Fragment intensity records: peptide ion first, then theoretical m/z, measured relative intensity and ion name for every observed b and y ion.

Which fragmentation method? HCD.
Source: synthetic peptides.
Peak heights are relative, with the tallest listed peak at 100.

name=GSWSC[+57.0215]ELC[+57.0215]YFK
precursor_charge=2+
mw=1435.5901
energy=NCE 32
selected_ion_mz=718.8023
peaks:
145.061 8 b2
147.113 23 y1
294.181 34 y2
331.140 6 b3
418.172 6 b4
457.245 30 y3
510.220 4 y7^2
617.275 50 y4
646.776 5 y9^2
730.359 33 y5
859.402 34 y6
1019.432 58 y7
1106.464 100 y8
1292.544 4 y9
$$$$

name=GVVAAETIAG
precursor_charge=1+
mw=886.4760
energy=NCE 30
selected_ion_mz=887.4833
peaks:
157.097 12 b2
256.166 78 b3
260.160 5 y3
327.203 100 b4
361.208 4 y4
398.240 88 b5
527.282 54 b6
628.330 60 b7
741.414 11 b8
812.451 6 b9
$$$$

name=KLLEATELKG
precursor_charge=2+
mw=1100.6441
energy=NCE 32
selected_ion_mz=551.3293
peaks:
204.134 100 y2
242.186 63 b2
317.218 47 y3
355.270 21 b3
446.261 11 y4
484.313 11 b4
547.309 16 y5
555.350 16 b5
618.346 58 y6
656.398 16 b6
747.388 42 y7
785.440 58 b7
860.472 90 y8
898.524 47 b8
973.556 32 y9
$$$$

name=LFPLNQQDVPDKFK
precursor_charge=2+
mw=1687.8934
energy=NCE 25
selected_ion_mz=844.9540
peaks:
261.160 3 b2
294.181 2 y2
358.213 1 b3
422.276 2 y3
609.809 2 y10^2
634.356 10 y5
714.878 100 y12^2
733.424 4 y6
788.412 6 y13^2
848.451 2 y7
956.484 1 b8
976.510 2 y8
1055.552 3 b9
1104.568 2 y9
1218.611 3 y10
1428.748 6 y12
$$$$

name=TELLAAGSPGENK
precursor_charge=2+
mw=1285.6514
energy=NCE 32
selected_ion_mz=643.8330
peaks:
147.113 5 y1
231.098 100 b2
261.156 12 y2
344.182 62 b3
390.198 3 y3
447.220 4 y4
457.266 6 b4
528.303 3 b5
544.273 64 y5
599.340 2 b6
631.305 10 y6
688.326 34 y7
759.363 40 y8
830.400 56 y9
943.484 21 y10
1056.568 9 y11
$$$$

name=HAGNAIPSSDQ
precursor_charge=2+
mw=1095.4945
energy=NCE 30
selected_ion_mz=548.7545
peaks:
147.076 70 y1
209.103 9 b2
262.103 18 y2
266.125 3 b3
349.135 9 y3
380.168 5 b4
436.167 6 y4
451.205 28 b5
533.220 95 y5
564.289 100 b6
748.374 5 b8
835.406 3 b9
950.433 16 b10
$$$$

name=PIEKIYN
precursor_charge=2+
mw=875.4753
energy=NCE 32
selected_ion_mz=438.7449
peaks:
133.061 96 y1
211.144 62 b2
296.124 68 y2
340.187 40 b3
409.208 10 y3
468.282 45 b4
537.303 26 y4
581.366 35 b5
666.346 100 y5
744.429 12 b6
779.430 55 y6
$$$$

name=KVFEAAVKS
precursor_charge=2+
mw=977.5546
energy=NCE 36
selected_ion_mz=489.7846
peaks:
106.050 29 y1
228.171 57 b2
234.145 100 y2
333.213 21 y3
375.239 7 b3
404.250 21 y4
475.287 14 y5
504.282 14 b4
575.319 21 b5
604.330 21 y6
646.356 57 b6
745.424 29 b7
751.398 57 y7
850.467 21 y8
$$$$

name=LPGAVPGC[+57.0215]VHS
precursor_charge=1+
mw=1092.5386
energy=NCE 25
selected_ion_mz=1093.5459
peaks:
243.109 5 y2
342.177 3 y3
438.271 7 b5
656.282 100 y6
752.376 5 b8
755.350 7 y7
851.444 13 b9
883.409 26 y9
980.462 9 y10
988.503 14 b10
$$$$

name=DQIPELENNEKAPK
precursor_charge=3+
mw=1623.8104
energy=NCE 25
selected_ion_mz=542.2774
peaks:
244.093 38 b2
244.166 3 y2
357.177 7 b3
521.780 2 y9^2
586.301 2 y10^2
634.828 100 y11^2
691.370 21 y12^2
1042.553 1 y9
$$$$

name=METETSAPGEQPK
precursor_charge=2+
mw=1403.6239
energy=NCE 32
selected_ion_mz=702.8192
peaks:
147.113 2 y1
244.166 17 y2
261.090 42 b2
328.174 2 y6^2
362.138 16 b3
372.224 6 y3
491.181 4 b4
501.267 2 y4
558.288 4 y5
592.228 2 b5
655.341 100 y6
726.378 25 y7
750.297 1 b7
813.410 32 y8
914.458 39 y9
1043.500 14 y10
1144.548 25 y11
1273.591 3 y12
$$$$

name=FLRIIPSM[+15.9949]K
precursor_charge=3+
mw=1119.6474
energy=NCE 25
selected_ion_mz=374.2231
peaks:
147.113 2 y1
209.134 4 b3^2
239.620 31 y4^2
261.160 3 b2
265.676 12 b4^2
294.148 11 y2
322.218 2 b5^2
381.180 18 y3
417.261 34 b3
430.755 6 y7^2
478.233 100 y4
487.297 15 y8^2
530.345 69 b4
643.429 16 b5
$$$$

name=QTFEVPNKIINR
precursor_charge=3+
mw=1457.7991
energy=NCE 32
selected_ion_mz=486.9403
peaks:
175.119 12 y1
230.114 4 b2
289.162 9 y2
322.216 4 y5^2
379.238 9 y6^2
402.246 52 y3
427.764 100 y7^2
477.298 28 y8^2
515.330 54 y4
541.819 6 y9^2
615.354 13 y10^2
643.425 25 y5
665.878 3 y11^2
757.468 23 y6
854.521 55 y7
953.589 4 y8
1082.632 2 y9
$$$$